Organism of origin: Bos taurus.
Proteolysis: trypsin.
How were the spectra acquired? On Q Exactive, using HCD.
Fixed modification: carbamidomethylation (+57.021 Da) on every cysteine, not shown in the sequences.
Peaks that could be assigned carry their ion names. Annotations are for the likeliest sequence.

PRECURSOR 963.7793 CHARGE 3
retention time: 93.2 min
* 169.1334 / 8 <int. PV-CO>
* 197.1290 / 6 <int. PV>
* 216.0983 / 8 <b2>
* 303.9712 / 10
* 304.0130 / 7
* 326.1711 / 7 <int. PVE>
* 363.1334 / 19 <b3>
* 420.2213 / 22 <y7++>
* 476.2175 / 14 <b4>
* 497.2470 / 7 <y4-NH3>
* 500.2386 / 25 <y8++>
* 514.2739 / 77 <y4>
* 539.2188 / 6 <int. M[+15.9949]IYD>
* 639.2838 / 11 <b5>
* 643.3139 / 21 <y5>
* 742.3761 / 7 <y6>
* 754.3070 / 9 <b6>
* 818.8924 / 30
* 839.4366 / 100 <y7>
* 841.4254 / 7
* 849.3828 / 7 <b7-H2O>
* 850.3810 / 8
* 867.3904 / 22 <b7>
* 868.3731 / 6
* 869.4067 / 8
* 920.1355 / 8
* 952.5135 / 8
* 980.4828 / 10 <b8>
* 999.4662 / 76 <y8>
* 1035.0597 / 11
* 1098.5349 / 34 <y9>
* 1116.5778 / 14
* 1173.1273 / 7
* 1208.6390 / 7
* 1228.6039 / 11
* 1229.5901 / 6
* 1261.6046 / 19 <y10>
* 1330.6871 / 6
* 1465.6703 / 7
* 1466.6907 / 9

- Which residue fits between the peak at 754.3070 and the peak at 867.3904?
  The difference is 113.0834, which corresponds to leucine or isoleucine (L/I), residue mass 113.0841.

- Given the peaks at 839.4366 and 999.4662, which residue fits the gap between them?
  The two peaks differ by 160.0296; this matches cysteine (C) with carbamidomethylation, residue mass 160.0306.

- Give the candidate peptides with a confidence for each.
    SQM[+15.9949]IYDIIDNSQGFYVCPVEPQNR - confident

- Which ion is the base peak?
  Identity of m/z 839.4366: y7 - the last 7 residues (PVEPQNR), charge 1+.